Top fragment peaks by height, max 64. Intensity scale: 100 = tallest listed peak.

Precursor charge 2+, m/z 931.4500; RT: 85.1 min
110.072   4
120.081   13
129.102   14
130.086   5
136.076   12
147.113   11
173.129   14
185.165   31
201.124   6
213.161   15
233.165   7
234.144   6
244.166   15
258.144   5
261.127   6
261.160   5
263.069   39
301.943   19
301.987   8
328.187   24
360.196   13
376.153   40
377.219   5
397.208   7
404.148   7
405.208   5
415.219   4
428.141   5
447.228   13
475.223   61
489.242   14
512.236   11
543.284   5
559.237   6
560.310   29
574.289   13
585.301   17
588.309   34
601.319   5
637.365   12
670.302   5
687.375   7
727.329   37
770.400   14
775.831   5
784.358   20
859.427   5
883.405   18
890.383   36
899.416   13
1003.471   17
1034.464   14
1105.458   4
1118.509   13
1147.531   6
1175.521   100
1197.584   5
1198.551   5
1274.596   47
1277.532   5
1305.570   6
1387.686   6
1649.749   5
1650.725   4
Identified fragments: [(147.113, "y1"), (234.144, "y2"), (397.208, "y3"), (512.236, "y4"), (670.302, "y6"), (727.329, "y7"), (890.383, "y8"), (1003.471, "y9"), (1118.509, "y10"), (1175.521, "y11"), (1274.596, "y12"), (1387.686, "y13"), (1649.749, "y15"), (213.161, "b2"), (328.187, "b3"), (475.223, "b4"), (588.309, "b5"), (687.375, "b6"), (859.427, "b8"), (129.102, "y1-H2O"), (130.086, "y1-NH3"), (185.165, "a2"), (447.228, "a4"), (560.310, "a5"), (261.127, "M[Oxidation]L internal"), (263.069, "DM[Oxidation] internal"), (360.196, "M[Oxidation]LV internal"), (376.153, "IDM[Oxidation] internal"), (489.242, "IDM[Oxidation]L internal"), (136.076, "immonium Y")]
Hits: {"VIDM[Oxidation]LVGDIYGGTDYSK": "confident"}
Theoretical neutral mass: 1860.8815 Da
Precursor error: +2.1 ppm
Share of listed intensity explained: 69%
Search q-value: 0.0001
Measured neutral mass: 1860.885 Da
Residues the ladder does not order: V1-I2, G12-T13

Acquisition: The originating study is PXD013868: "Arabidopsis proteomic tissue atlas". The biological source of the sample is Arabidopsis thaliana. Tissues homogenized, trypsin digested; full proteome fractionated by hydrophilic strong anion exchange (24 fractions), phosphopeptides IMAC-enriched and basic RP fractionated; native SEC (Superose 6, 80 fractions); DDA on Q Exactive HF. The sample: strain: Columbia-0; genotype: wild type. Digestion was done with trypsin. Spectra were acquired by HCD fragmentation; the instrument was Q Exactive HF.